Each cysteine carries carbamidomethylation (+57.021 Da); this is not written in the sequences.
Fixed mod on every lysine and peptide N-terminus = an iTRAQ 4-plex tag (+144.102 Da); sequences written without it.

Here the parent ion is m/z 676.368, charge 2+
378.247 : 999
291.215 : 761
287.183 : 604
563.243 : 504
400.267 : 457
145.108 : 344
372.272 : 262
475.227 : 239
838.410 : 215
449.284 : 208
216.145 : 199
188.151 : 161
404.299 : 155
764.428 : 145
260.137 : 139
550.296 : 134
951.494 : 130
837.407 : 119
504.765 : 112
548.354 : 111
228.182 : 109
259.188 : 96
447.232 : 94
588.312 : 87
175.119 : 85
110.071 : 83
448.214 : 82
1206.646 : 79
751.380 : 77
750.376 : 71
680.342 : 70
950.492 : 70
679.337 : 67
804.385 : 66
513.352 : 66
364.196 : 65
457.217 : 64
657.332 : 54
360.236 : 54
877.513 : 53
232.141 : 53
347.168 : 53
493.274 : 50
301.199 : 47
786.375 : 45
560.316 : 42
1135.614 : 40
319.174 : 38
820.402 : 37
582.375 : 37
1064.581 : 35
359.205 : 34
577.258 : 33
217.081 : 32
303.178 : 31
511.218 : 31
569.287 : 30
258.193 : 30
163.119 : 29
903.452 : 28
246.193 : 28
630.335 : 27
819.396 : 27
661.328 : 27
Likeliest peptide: DSQLSEVASK
Posterior probability: 99%
Competing matches: none
PTMs: only the fixed ones | Molecular formula: C51[13C]6H98N14[15N]2O21 | Theoretical neutral mass: 1350.7234 Da | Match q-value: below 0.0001 | Protein: Nucleolar and coiled-body phosphoprotein 1 (Nolc1, E9Q5C9) | Location: 24-33 | Observed mass: 1350.721 Da
Assignments:
* 145.108 = whole tag
* 232.141 = a1
* 260.137 = b1
* 291.215 = y1
* 319.174 = a2
* 347.168 = b2
* 360.236 = y2-H2O
* 378.247 = y2
* 447.232 = a3
* 449.284 = y3
* 457.217 = b3-H2O
* 475.227 = b3
* 548.354 = y4
* 560.316 = a4
* 588.312 = b4
* 657.332 = b5-H2O
* 764.428 = y6
* 786.375 = b6-H2O
* 804.385 = b6
* 877.513 = y7
* 903.452 = b7

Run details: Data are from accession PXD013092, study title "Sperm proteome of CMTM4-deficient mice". The sample is from Mus musculus. Conditions of this sample: material: sperm; itraq mix: Cmtm4 knockout and wild type. Enzymatic digestion was performed using trypsin. Data were collected on Q Exactive.